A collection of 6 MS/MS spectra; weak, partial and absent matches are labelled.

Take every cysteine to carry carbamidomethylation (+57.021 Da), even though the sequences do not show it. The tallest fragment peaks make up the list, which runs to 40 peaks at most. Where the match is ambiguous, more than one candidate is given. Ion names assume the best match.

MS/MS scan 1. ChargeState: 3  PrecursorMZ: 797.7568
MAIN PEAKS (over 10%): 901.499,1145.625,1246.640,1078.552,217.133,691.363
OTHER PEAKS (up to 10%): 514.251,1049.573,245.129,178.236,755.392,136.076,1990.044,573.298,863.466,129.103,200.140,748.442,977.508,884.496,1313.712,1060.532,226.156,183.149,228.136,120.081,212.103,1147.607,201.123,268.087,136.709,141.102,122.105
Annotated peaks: no ion series assigned
Candidates, best first: unknown

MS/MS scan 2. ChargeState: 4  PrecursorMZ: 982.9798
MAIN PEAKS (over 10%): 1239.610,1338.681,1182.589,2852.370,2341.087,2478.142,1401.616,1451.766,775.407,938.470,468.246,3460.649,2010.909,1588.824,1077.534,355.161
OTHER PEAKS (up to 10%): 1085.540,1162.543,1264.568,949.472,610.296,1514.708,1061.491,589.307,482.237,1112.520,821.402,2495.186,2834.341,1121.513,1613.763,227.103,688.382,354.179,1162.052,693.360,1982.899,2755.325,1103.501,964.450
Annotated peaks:
m/z 589.307: y5
m/z 775.407: y7 +SV
m/z 938.470: y8 +Y
m/z 1085.540: y9 +F
m/z 1182.589: y10 +P
m/z 1239.610: y11 +G
m/z 1338.681: y12 +V
m/z 1451.766: y13 +I
m/z 1588.824: y14 +H
m/z 2755.325: y25
m/z 2852.370: y26 +P
m/z 468.246: b4
m/z 693.360: b6 +PQ
m/z 949.472: b8 +QQ
m/z 1077.534: b9 +Q
m/z 1121.513: b20 2+
m/z 2341.087: b21 +V
m/z 2478.142: b22 +H
m/z 1162.543: b21-NH3 2+
m/z 227.103: internal PE
m/z 354.179: internal QPQ
m/z 355.161: internal PEQ
m/z 482.237: internal QPQQ
m/z 610.296: internal PQQQQ
Candidates, best first:
  LPEQPQQQQPGGQQQDHDTTVHIVGPFYSVQSAQR [99%]
Modifications: none; Molecular formula: C169H258N52O57; Precursor mass error: +0.3 ppm; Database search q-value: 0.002; Residues whose order the peaks leave open: L1-Q4, P5-Q6, G11-T20, S29-V30, Q31-R35

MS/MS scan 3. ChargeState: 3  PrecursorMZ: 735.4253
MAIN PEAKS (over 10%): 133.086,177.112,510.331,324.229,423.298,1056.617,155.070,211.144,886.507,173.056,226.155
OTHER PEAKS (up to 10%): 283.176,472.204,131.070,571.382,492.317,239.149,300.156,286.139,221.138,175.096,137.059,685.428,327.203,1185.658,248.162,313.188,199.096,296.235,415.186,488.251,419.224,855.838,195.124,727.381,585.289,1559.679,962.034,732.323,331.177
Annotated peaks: no ion series assigned
Candidates, best first: unidentified

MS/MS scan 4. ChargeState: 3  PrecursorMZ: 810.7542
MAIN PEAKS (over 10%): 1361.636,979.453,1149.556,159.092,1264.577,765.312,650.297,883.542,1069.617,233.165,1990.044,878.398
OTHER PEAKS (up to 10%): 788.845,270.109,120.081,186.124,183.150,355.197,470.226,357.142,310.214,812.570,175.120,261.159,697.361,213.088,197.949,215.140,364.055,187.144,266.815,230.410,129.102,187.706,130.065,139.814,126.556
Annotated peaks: no ion series assigned
Candidates, best first: unassigned

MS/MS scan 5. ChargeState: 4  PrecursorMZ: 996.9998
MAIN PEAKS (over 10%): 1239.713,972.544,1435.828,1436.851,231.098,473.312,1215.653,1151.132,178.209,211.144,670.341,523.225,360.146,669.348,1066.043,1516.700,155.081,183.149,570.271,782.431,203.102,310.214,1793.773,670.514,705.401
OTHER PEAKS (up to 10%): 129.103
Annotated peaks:
m/z 473.312: y4
m/z 705.401: y6 +TM
m/z 972.544: y9 +PGL
m/z 1239.713: y12 +PGL
m/z 1435.828: y14 +PV
m/z 231.098: b2 +TE
m/z 360.146: b3 +E
m/z 570.271: b5 +PL
m/z 669.348: b6 +V
m/z 782.431: b7 +L
m/z 129.103: y1-H2O
m/z 203.102: a2
m/z 155.081: internal PG
m/z 183.149: internal PL-CO
m/z 211.144: internal PL
m/z 310.214: internal PLV
Candidates, best first:
  TEEPLVLGDTDEQEEGLATGEQHAPVPGLPGLTMPTKK [90%]
Modifications: none; Molecular formula: C172H278N44O62S; Precursor mass error: +0.7 ppm; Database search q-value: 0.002; Residues whose order the peaks leave open: T1-E2, P4-L5, G8-A24, P25-V26, P27-L29, P30-L32, T33-M34, P35-K38

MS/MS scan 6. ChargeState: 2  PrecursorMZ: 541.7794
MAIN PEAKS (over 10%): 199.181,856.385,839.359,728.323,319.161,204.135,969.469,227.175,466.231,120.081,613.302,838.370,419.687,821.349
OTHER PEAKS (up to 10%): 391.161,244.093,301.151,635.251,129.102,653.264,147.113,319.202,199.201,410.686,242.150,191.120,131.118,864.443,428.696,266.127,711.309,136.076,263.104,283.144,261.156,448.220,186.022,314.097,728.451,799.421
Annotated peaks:
m/z 147.113: y1 +K
m/z 261.156: y2 +N
m/z 856.385: y6
m/z 428.696: y6 2+
m/z 969.469: y7 +L
m/z 227.175: b2 +IL
m/z 129.102: y1-H2O
m/z 839.359: y6-NH3
m/z 199.181: a2
m/z 120.081: immonium F
Candidates, best first:
  ILCCKFNK [45%]
  something else [55%]

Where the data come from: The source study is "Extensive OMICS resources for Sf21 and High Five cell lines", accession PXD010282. Species in the dataset: Spodoptera frugiperda and Trichoplusia ni. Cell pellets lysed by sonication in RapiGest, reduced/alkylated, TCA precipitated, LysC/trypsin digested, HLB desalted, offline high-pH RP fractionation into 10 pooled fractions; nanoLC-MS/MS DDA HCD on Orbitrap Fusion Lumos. Proteolytic enzyme: trypsin. Charge deconvolution was applied to those fragments whose charge was readable.